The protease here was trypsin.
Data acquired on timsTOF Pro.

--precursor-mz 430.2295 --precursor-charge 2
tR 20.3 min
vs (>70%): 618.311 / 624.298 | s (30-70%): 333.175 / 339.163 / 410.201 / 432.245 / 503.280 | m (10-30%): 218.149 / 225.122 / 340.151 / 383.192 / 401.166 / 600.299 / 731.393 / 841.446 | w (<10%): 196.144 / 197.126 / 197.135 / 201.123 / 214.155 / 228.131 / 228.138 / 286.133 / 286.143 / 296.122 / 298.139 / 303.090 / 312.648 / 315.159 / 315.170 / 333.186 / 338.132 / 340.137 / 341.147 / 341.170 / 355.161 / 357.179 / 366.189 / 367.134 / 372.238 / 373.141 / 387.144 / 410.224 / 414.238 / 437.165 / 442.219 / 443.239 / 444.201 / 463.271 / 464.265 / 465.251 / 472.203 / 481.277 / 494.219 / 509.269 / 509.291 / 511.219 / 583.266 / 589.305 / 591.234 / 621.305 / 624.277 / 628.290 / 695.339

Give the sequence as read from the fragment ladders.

Precursor m/z 430.2295 at 2+ works out to 858.444 Da neutral mass.

y-ion ladder, read starting at the C-terminus, from H2O plus a proton (19.018):
y2 218.149: +199.131 = possibly A + K
y3 333.175: +115.026 = D
y4 432.245: +99.070 = V
y5 503.280: +71.035 = A
y6 618.311: +115.031 = D
y7 731.393: +113.082 = L/I
What is left from the last y ion to MH+: 128.06 = Q

So far the sequence reads QLDAVD[199.131 Da], with masses in place of the unread parts. L stands for leucine or isoleucine, which have the same mass.

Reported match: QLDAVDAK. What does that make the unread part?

199.131 Da is AK, whose residues add up to 199.132.
The peptide's calculated mass is 858.445 Da.

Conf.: firm
Assigned peaks: b6-H2O+ (624.298), y6+ (618.311), y3+ (333.175), b3-H2O+ (339.163), y5+ (503.280), y4+ (432.245), b4-H2O+ (410.201), b3-NH3+ (340.151), y2+ (218.149), y7+ (731.393), y6-H2O+ (600.299), b2-NH3+ (225.122), internal-DAVD (401.166), b3+ (357.179), b7-H2O+ (695.339), y4-H2O+ (414.238), a2+ (214.155), y3-H2O+ (315.170), b5-H2O+ (509.269), y2-NH3+ (201.123)